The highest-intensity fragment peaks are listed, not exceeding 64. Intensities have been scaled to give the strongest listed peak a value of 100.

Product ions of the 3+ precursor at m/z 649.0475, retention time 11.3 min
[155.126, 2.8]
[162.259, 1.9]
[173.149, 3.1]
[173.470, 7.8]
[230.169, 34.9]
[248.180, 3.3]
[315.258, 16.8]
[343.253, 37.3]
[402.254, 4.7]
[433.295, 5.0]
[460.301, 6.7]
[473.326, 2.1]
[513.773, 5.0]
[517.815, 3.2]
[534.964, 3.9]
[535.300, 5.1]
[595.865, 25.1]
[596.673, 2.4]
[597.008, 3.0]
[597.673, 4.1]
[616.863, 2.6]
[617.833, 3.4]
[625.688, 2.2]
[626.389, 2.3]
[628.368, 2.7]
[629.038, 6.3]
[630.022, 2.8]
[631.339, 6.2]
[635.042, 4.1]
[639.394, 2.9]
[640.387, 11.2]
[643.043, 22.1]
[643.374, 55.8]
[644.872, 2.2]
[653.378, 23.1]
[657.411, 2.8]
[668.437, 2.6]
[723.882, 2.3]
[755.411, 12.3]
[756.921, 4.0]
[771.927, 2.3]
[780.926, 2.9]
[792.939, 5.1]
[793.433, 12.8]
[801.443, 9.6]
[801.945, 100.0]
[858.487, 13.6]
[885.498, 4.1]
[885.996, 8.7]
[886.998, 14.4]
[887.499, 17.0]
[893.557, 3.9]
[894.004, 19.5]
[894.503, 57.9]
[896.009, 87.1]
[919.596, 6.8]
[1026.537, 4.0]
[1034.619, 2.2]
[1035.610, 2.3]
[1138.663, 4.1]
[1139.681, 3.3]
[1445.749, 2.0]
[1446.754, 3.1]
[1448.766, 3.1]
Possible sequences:
- [TMT6plex]-LPAEDRDK[TMT6plex]EGK[TMT6plex]	99%
Modifications: a TMT 6/10/11-plex tag on the N-terminus, a TMT 6/10/11-plex tag on K8 and a TMT 6/10/11-plex tag on K11 | Chemical formula: C76[13C]12H148N19[15N]3O26 | Theoretical neutral mass: 1944.1249 Da | Precursor error: -2.2 ppm | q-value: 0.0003 | Protein: Elongation factor 2 (CTHT_0033570, G0S5T7) | Protein's organism: Chaetomium thermophilum | Precursor neutral mass: 1944.121 Da | Stretches of unproven order: P2-E4, K8-E9, G10-K11
Fragment ions:
801.945: y(10)^2+
643.374: prec-NH3^3+
343.253: b(1)
230.169: cleaved tag
595.865: y(6)^2+
653.378: y(7)^2+
643.043: prec-H2O^3+
315.258: a(1)
793.433: y(10)-NH3^2+
755.411: b(5)
640.387: b(4)
919.596: y(4)
460.301: y(4)^2+
792.939: y(10)-H2O^2+
535.300: y(10)^3+ iso1
513.773: b(7)^2+
433.295: y(2)
756.921: b(9)^2+
1026.537: b(7)
534.964: y(10)^3+
517.815: y(5)^2+
1034.619: y(5)

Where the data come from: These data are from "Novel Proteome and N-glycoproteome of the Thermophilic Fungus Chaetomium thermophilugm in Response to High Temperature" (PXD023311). Sample: Thermochaetoides thermophila. Experimental condition: strain: CGMCC 3.17990; material: mycelium; medium: CCM medium; time: 3 days growth; temperature: 30, 50 and 55 °C mixed in one TMT set; fraction: 12. Cleaved with trypsin. Mass spectrometer: Q Exactive Plus. Fragmentation method: HCD.